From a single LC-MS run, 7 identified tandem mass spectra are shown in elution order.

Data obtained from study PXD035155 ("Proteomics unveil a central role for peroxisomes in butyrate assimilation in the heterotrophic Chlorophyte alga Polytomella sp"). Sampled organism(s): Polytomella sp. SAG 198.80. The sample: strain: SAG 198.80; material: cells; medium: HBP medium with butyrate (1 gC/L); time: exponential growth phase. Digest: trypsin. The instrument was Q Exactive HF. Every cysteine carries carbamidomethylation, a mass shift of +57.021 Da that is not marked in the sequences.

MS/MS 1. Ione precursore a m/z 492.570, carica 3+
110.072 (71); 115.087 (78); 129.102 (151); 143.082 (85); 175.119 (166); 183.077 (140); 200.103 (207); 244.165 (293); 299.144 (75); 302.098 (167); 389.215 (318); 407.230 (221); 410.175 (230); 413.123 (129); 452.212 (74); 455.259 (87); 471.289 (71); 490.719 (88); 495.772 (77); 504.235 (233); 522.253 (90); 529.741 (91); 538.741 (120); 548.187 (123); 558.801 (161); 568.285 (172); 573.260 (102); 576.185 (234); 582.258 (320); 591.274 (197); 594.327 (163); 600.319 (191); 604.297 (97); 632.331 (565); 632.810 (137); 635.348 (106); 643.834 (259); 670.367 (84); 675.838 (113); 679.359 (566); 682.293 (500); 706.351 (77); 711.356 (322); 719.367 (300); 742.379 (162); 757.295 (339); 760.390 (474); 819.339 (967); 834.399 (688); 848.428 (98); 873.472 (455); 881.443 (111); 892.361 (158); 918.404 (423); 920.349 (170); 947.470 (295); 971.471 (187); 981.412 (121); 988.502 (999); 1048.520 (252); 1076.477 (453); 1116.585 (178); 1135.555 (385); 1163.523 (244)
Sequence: AQLSGTVHCDYPK
Confidence: secure, 99%
Fragment annotation: 110.072 (immonium H), 129.102 (y1-H2O+), 183.077 (b2-NH3+), 200.103 (b2+), 244.165 (y2+), 389.215 (y3-H2O+), 407.230 (y3+), 410.175 (y6++), 413.123 (internal HCD), 522.253 (y4+), 529.741 (y9-H2O++), 538.741 (y9++), 573.260 (y10-H2O++), 576.185 (internal HCDY), 582.258 (y10++), 682.293 (y5+), 819.339 (y6+), 918.404 (y7+), 1076.477 (y9+), 1163.523 (y10+)

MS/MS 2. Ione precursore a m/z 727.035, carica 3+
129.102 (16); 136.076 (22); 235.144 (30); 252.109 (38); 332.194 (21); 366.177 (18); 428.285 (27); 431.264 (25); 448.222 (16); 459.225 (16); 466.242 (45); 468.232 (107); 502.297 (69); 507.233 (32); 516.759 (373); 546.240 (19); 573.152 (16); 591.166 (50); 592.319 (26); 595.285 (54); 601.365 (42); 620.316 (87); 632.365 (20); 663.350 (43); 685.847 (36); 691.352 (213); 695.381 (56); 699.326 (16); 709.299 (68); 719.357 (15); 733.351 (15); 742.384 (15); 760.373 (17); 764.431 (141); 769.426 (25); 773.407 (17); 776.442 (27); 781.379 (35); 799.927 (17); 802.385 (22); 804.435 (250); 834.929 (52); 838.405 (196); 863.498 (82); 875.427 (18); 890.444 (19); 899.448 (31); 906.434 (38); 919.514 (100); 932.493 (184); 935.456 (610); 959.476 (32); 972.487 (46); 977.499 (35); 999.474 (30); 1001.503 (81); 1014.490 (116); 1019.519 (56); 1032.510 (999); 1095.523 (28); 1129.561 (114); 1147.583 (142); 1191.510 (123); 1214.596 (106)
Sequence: GGGPTHLAIQSQPPGSVEGSFR
Confidence: secure, 99%
From protein: Phosphoenolpyruvate carboxylase (PPAR00522_LOCUS15599, A0A7S0V6Q7); Residues: 149-170
Fragment annotation: 459.225 (y9-H2O++), 466.242 (y4+), 468.232 (y9++), 507.233 (b6+), 516.759 (y10++), 592.319 (a7+), 595.285 (y5+), 620.316 (b7+), 691.352 (b8+), 776.442 (a9+), 781.379 (y7+), 804.435 (b9+), 838.405 (y8+), 932.493 (b10+), 935.456 (y9+), 1014.490 (y10-H2O+), 1019.519 (b11+), 1032.510 (y10+), 1147.583 (b12+)

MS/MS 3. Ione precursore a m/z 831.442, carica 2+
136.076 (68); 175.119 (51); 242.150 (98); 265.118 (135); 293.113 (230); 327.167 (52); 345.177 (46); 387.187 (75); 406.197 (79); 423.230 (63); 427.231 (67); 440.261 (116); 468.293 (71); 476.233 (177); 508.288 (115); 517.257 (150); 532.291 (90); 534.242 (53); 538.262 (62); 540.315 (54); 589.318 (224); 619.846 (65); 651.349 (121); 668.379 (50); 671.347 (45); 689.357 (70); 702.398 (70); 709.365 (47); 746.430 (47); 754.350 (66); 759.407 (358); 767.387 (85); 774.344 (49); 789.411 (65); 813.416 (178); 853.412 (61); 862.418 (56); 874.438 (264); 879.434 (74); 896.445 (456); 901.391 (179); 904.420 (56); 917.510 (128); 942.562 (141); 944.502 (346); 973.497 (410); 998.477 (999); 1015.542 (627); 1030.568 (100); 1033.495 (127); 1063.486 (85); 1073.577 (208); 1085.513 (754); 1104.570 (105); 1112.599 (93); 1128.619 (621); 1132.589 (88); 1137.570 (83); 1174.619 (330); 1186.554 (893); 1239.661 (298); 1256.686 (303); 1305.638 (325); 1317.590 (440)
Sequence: YEIQLANQILAEEK
Confidence: secure, 99%
From protein: Adenosine kinase (PPAR00522_LOCUS11291, A0A7S0YGI6); Residues: 33-46
Fragment annotation: 136.076 (immonium Y), 265.118 (a2+), 293.113 (b2+), 387.187 (y3-H2O+), 406.197 (b3+), 427.231 (internal QLAN), 476.233 (y4+), 589.318 (y5+), 619.846 (y11-H2O++), 702.398 (y6+), 944.502 (y8+), 1015.542 (y9+), 1128.619 (y10+), 1239.661 (b11-H2O+), 1256.686 (y11+)
Another precursor seems to contribute: AAVSM[+15.9949]TSPFMDAYVR (2+), giving 175.119 (y1+), 242.150 (b3+), 508.288 (y4+), 754.350 (y6+), 998.477 (y8+), 1085.513 (y9+), 1186.554 (y10+)

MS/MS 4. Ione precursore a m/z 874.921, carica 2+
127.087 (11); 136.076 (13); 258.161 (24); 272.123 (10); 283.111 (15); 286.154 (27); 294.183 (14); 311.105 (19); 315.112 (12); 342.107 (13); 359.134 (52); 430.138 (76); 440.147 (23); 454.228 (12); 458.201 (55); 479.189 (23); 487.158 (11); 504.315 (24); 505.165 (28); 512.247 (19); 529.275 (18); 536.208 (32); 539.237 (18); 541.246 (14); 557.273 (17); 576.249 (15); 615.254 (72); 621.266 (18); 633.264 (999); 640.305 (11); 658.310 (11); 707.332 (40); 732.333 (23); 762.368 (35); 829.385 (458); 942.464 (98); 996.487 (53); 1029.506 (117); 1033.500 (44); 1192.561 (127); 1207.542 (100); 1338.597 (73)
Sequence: VWGDVYSLPVPGCDGK
Confidence: secure, 99%
From protein: Aconitase/3-isopropylmalate dehydratase large subunit alpha/beta/alpha domain-containing protein (PPAR00522_LOCUS15009, A0A7S0YKB9); Residues: 386-401
Fragment annotation: 136.076 (immonium Y), 258.161 (a2+), 272.123 (internal GDV), 286.154 (b2+), 294.183 (internal PVP), 315.112 (internal PGC), 359.134 (internal WGD), 430.138 (internal PGCD), 458.201 (b4+), 479.189 (y4+), 487.158 (internal PGCDG), 529.275 (a5+), 536.208 (y5+), 557.273 (b5+), 615.254 (y6-H2O+), 633.264 (y6+), 732.333 (y7+), 829.385 (y8+), 942.464 (y9+), 1029.506 (y10+), 1192.561 (y11+)

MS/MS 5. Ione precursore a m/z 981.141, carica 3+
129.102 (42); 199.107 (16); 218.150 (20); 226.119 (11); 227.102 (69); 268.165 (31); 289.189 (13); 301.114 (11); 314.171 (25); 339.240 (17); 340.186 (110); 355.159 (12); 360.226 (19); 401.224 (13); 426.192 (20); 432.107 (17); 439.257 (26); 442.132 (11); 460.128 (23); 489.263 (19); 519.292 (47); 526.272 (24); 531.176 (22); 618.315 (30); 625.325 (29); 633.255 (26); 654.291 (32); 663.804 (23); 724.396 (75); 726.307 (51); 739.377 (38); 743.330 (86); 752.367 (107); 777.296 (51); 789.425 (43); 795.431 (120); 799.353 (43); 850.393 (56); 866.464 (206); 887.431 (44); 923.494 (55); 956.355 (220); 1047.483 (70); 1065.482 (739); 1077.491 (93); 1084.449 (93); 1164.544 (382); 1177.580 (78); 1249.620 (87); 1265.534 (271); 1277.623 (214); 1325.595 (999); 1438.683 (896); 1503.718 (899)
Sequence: AGIKPQEAAGGDDDIPELVGENFEEAAKA
Confidence: secure, 99%
From protein: Nascent polypeptide-associated complex subunit beta (PPAR00522_LOCUS12989, A0A6U0WIK2); Residues: 122-150
Fragment annotation: 199.107 (internal PE-CO), 218.150 (y2+), 226.119 (internal PQ), 227.102 (internal PE), 289.189 (y3+), 301.114 (internal GEN), 339.240 (internal IKP), 340.186 (internal IPE), 355.159 (internal PQE), 360.226 (y4+), 439.257 (internal PELV), 489.263 (y5+), 618.315 (y6+), 654.291 (b14-H2O++), 724.396 (b7+), 752.367 (y14++), 795.431 (b8+), 866.464 (b9+), 923.494 (b10+), 1047.483 (y10-H2O+), 1065.482 (y10+), 1164.544 (y11+), 1277.623 (y12+), 1325.595 (b14+), 1438.683 (b15+), 1503.718 (y14+)

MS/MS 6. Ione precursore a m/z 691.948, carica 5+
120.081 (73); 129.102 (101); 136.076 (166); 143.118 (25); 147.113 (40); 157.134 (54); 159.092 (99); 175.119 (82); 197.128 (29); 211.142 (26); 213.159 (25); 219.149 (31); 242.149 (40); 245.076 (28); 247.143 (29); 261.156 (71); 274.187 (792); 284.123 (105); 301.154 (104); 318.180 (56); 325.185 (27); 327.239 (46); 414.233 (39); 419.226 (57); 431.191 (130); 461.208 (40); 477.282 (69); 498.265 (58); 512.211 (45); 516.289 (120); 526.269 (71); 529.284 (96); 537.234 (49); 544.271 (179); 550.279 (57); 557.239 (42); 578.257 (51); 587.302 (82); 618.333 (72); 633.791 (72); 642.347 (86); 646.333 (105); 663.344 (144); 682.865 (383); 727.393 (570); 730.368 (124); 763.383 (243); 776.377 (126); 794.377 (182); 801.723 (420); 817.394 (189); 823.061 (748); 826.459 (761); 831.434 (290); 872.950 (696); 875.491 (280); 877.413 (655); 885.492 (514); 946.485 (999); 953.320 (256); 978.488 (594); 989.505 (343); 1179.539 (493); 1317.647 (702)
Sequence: LAGIKDEVYSEGTHFM[+15.9949]APWFERPIIYDVR
Confidence: probable, 90%
Fragment annotation: 120.081 (immonium F), 136.076 (immonium Y), 157.134 (a2+), 159.092 (immonium W), 175.119 (y1+), 242.149 (b3+), 274.187 (y2+), 414.233 (internal GIKD), 727.393 (b7+), 823.061 (y20+++), 826.459 (b8+), 831.434 (y13++), 875.491 (y7+), 877.413 (y21+++), 946.485 (y15-CH4SO++), 978.488 (y15++)

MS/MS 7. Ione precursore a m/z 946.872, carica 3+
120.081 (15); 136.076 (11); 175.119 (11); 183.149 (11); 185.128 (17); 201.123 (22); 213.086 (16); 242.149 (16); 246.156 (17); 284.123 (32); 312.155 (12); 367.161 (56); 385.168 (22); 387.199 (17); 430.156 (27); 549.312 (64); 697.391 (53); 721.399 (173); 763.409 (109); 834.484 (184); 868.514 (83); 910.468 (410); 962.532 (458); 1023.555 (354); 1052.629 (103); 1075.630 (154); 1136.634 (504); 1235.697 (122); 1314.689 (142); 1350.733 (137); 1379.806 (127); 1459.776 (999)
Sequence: ALVEGLKDLLLDVPDATIQLSQFIAR
Confidence: probable, 90%
From protein: MI domain-containing protein (PPAR00522_LOCUS18291, A0A7S0VHJ9); Residues: 186-211
Fragment annotation: 120.081 (immonium F), 175.119 (y1+), 185.128 (b2+), 201.123 (internal LS), 213.086 (internal PD), 242.149 (internal IQ), 246.156 (y2+), 284.123 (internal PDA), 312.155 (internal DVP), 385.168 (internal PDAT), 721.399 (y6+), 834.484 (y7+), 962.532 (y8+), 1052.629 (b10+), 1075.630 (y9+), 1379.806 (b13+), 1459.776 (y13+)